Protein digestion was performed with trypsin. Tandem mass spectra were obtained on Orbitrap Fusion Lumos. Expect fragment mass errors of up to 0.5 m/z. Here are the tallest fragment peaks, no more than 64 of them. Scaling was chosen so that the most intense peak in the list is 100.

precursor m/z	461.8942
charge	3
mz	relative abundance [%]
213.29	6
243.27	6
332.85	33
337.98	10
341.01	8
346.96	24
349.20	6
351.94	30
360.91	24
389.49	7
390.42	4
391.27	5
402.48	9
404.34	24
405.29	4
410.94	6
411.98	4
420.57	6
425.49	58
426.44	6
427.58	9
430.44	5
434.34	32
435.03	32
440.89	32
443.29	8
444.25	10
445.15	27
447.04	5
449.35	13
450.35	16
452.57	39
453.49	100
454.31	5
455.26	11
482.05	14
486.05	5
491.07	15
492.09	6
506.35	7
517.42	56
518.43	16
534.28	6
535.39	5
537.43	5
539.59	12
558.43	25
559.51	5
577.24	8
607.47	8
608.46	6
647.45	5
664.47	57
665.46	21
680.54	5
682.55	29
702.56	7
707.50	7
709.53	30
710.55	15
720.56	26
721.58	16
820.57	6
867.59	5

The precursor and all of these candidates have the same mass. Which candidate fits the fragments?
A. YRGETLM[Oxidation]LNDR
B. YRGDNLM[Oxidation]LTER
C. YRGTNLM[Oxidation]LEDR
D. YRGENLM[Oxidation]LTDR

The peptide is YRGETLM[Oxidation]LNDR (A).

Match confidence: probable
Fragment annotation:
y5²⁺ 332.85
b6-H2O²⁺ 351.94
b6²⁺ 360.91
y6²⁺ 389.49
y3 404.34
y3 M+1 405.29
b7-H2O²⁺ 425.49
b7²⁺ 434.34
b8-H2O²⁺ 482.05
b8²⁺ 491.07
b4 506.35
y4 517.42
y4 M+1 518.43
b5 607.47
y5 664.47
y5 M+1 665.46
b6 720.56
b6 M+1 721.58
b7 867.59